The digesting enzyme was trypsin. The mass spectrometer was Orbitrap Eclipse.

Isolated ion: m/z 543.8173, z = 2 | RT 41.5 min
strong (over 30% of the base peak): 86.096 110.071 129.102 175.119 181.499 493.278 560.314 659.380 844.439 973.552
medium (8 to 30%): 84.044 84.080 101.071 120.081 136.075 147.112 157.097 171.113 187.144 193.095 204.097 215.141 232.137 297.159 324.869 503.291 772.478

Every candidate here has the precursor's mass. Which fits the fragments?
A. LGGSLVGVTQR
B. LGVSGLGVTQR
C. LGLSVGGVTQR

Answer: A
For the b and y ions, the match counts are 7 for A, 5 for B and 5 for C.

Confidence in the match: secure
What each peak is: 84.04 imm(Q-NH3); 86.10 imm(L/I); 101.07 imm(Q); 129.10 int VG-CO; 157.10 int VG; 171.11 b2; 175.12 y1; 297.16 b4-H2O; 503.29 y4; 560.31 y5; 659.38 y6; 772.48 y7; 973.55 y10